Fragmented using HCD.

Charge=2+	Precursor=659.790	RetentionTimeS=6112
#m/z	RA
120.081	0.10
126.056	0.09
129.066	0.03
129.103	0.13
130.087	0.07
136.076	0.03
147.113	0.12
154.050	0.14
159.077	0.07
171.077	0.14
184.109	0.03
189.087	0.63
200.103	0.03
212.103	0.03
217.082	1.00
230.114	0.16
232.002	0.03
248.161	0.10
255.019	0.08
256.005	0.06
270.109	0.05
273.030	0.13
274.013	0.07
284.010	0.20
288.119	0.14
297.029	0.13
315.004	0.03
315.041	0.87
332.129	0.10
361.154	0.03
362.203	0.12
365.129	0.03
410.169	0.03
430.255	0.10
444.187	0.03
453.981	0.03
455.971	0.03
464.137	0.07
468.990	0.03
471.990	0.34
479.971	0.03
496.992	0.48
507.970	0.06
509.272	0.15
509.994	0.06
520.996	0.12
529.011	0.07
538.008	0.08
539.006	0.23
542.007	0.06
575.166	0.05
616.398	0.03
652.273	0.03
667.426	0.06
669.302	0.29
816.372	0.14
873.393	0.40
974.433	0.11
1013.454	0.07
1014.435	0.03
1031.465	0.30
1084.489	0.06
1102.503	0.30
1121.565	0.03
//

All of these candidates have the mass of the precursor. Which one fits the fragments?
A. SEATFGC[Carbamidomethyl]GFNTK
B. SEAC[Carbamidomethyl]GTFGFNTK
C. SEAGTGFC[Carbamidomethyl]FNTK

It's C: SEAGTGFC[Carbamidomethyl]FNTK. Ion types: b and y; matched: 8 for A, 8 for B and 12 for C.

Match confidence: firm, 99%
Assignments: 120.08 F immonium, 129.07 int. AG, 129.10 y1-H2O, 130.09 y1-NH3, 147.11 y1, 159.08 int. GT, 189.09 a2, 212.10 int. AGT-H2O, 217.08 b2, 230.11 int. AGT, 248.16 y2, 270.11 b3-H2O, 288.12 b3, 362.20 y3, 365.13 int. GFC[Carbamidomethyl], 509.27 y4, 652.27 y5-NH3, 669.30 y5, 816.37 y6, 873.39 y7, 974.43 y8, 1013.45 y9-H2O, 1014.44 y9-NH3, 1031.47 y9, 1084.49 y10-H2O, 1102.50 y10